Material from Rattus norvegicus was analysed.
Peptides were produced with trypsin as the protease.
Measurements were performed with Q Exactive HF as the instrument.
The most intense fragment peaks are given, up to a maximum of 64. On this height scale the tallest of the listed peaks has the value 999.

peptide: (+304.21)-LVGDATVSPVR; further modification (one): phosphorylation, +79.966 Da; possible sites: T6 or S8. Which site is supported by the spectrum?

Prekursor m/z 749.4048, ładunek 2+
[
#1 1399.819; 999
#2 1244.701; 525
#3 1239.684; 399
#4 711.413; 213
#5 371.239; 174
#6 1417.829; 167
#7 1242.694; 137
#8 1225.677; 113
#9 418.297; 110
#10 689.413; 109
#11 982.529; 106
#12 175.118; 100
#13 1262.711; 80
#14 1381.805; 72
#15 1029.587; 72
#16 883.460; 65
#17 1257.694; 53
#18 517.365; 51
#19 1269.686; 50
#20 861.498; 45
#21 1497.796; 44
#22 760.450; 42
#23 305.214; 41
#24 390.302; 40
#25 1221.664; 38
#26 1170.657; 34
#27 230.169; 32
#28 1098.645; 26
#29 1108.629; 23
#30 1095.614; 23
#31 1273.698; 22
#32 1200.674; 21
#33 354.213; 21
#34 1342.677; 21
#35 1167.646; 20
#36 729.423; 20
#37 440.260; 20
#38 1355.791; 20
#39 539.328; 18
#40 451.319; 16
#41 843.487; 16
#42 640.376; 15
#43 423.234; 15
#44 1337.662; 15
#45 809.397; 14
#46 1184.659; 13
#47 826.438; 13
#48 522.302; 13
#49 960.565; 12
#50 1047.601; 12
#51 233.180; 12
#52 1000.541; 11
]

Result: site S8, (+304.21)-LVGDATVS(+79.97)PVR. Evidence: b6 at 861.498 and b7 at 960.565. Fits S8. Does not fit T6.

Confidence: high
Interpreted peaks: 175.118: y1, 305.214: tag ion, 354.213: y3-NH3, 371.239: y3, 390.302: a1, 418.297: b1, 440.260: y4-H3PO4, 517.365: b2, 539.328: y5-H3PO4, 640.376: y6-H3PO4, 689.413: b4, 711.413: y7-H3PO4, 760.450: b5, 809.397: y7, 826.438: y8-H3PO4, 843.487: b6-H2O, 861.498: b6, 883.460: y9-H3PO4, 960.565: b7, 982.529: y10-H3PO4, 1029.587: b8-H3PO4, 1497.796: p